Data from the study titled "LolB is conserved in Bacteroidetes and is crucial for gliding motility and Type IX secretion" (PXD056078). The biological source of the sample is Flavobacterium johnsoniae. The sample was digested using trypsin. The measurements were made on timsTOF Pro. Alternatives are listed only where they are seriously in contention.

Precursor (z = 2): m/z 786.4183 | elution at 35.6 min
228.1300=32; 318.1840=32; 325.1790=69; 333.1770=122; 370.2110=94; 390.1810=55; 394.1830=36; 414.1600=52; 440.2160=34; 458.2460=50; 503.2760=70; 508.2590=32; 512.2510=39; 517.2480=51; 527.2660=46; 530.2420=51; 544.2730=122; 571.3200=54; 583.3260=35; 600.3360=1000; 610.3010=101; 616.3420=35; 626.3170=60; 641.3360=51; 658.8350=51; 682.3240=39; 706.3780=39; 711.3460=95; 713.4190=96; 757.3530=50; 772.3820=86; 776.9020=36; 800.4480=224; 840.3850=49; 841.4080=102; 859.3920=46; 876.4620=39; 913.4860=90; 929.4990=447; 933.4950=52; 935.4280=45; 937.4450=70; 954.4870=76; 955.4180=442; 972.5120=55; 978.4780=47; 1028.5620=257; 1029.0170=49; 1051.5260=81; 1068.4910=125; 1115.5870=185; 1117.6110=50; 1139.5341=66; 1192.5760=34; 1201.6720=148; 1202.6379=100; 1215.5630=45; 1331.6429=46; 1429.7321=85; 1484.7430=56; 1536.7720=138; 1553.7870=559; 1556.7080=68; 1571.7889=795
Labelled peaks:
y(3) +GEK	333.1770
y(5) +GI	503.2760
y(6) +P	600.3360
y(7) +I	713.4190
y(8) +S	800.4480
y(9) +E	929.4990
y(10) +V	1028.5620
y(11) +S	1115.5870
y(12) +S	1202.6379
y(13)++ +N	658.8350
y(14) +L	1429.7321
b(4)	370.2110
b(6) +SS	544.2730
b(8) +VE	772.3820
b(10) +SI	972.5120
y(14)-H2O++	706.3780
b(5)-NH3	440.2160
b(7)-NH3	626.3170
b(9)-H2O	841.4080
b(10)-H2O	954.4870
b(11)-H2O	1051.5260
Matches:
* AALNSSVESIPGIGEK [confident, 99%]
Modified residues: none
Bond coverage: 11 of 15
Protein: UvrABC system protein C (uvrC, A5FM03)
Residues: 540-555
Residues whose order the peaks leave open: G12-I13, G14-K16